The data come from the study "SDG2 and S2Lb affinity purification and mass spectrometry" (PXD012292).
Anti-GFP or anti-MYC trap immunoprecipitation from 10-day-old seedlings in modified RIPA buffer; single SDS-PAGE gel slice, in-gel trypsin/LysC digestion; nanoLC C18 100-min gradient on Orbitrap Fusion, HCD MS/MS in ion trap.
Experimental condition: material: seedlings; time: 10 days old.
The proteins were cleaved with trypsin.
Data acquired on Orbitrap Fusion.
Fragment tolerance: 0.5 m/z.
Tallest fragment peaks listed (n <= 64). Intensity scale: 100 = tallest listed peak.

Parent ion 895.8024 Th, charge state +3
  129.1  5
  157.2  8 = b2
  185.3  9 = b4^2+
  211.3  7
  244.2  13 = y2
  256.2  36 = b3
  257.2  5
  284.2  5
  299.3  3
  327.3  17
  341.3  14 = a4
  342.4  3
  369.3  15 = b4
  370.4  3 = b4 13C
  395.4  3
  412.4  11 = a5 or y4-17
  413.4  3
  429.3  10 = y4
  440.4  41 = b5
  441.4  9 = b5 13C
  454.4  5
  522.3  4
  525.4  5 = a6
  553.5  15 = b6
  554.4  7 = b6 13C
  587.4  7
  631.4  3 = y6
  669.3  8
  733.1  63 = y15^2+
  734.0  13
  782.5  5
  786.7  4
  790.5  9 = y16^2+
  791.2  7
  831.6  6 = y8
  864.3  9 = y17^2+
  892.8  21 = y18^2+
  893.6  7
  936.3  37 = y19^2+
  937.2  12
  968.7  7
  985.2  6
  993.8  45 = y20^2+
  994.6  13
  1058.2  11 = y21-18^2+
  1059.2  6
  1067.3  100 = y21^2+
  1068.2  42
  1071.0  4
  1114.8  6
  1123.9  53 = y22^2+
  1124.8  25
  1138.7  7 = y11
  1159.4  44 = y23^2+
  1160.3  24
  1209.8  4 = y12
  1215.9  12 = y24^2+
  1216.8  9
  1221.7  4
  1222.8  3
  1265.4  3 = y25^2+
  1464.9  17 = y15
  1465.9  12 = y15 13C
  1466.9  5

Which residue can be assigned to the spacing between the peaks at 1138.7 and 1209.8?
Gap of 71.1 observed, consistent with residue mass 71.0 for alanine (A).

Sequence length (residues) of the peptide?
Length: 27 residues.

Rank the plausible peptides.
1) GVVIAIFDSGFDPSAAGLHVTSDGKPK 99%